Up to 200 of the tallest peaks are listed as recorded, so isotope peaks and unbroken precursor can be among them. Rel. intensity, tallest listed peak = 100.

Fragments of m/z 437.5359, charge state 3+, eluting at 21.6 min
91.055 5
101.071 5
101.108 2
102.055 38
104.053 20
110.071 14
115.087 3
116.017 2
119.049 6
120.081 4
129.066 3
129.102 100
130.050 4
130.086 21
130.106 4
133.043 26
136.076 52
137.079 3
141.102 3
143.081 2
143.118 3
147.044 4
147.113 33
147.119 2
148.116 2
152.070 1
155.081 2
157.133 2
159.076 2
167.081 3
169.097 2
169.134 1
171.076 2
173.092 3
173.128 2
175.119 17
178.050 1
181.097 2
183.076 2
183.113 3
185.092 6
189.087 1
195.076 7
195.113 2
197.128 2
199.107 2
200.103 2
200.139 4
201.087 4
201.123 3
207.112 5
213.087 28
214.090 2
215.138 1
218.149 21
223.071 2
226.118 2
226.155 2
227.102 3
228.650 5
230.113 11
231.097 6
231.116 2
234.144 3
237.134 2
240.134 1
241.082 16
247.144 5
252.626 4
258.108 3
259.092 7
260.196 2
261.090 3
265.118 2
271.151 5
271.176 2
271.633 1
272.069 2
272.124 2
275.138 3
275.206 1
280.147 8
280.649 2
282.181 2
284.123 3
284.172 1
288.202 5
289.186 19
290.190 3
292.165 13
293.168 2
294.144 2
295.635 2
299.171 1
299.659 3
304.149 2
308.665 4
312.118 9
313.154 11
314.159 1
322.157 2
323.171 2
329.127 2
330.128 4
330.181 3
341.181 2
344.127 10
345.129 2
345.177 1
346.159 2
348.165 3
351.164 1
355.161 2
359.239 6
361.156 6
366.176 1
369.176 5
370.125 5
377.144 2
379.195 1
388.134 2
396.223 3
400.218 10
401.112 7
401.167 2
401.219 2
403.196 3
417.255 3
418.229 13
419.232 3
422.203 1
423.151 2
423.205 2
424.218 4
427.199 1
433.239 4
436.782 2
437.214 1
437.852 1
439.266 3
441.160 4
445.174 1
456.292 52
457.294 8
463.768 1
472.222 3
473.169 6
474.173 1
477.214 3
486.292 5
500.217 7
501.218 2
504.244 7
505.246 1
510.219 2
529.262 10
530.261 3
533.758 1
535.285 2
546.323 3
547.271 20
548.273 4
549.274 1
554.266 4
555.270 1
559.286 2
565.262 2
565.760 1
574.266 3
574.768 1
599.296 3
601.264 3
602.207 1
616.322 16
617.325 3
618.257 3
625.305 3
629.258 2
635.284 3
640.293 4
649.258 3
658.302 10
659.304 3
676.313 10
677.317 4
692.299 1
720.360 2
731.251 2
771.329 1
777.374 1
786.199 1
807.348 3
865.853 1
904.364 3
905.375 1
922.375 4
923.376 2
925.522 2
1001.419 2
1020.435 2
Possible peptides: {"YKPDMEEEAAK": 0.99}
Calculated monoisotopic mass: 1309.5860 Da | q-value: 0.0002 | Protein: Proteasome subunit beta (PSMB7, A0A671XMX3) | Species: Sparus aurata | Residues whose order the peaks leave open: none
Fragment ions: 129.102 y1-H2O, 136.076 imm. Y, 102.055 imm. E, 147.113 y1, 130.086 y1-NH3, 218.149 y2, 104.053 imm. M, 547.271 y5, 289.186 y3, 418.229 y4, 292.165 b2, 344.127 int. PDM, 400.218 y4-H2O, 676.313 y6, 658.302 y6-H2O, 529.262 y5-H2O, 312.118 int. EEA-H2O, 504.244 b4, 473.169 int. PDME, 370.125 int. EEE-H2O, 200.139 y2-H2O, 330.128 int. EEA, 130.106 y1-H2O isotope, 548.273 y5 isotope, 252.626 b4++, 922.375 y8, 677.317 y6 isotope, 618.257 b5-NH3, 137.079 imm. Y isotope, 574.266 y10++, 275.138 b2-NH3, 530.261 y5-H2O isotope, 635.284 b5, 419.232 y4 isotope, 904.364 y8-H2O, 201.123 y2-NH3, 807.348 y7, 659.304 y6-H2O isotope, 290.190 y3 isotope, 472.222 int. KPDM, 510.219 y9++, 271.176 y3-H2O, 388.134 int. EEE, 341.181 int. KPD, 401.219 y4-H2O isotope, 923.376 y8 isotope, 293.168 b2 isotope, 101.108 imm. K, 148.116 y1 isotope, 401.167 int. EEAA, 1001.419 y9-H2O, 272.124 int. EAA, 195.113 b3++, 565.262 y10-H2O++, 731.251 int. PDMEEE, 345.129 int. PDM isotope, 505.246 b4 isotope, 565.760 y10-H2O++ isotope, 474.173 int. PDME isotope, 905.375 y8-H2O isotope, 549.274 y5 2nd isotope, 574.768 y10++ isotope, 602.207 int. PDMEE

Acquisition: The origin of the sample is Sparus aurata. The digest was prepared with trypsin. Which instrument? Q Exactive.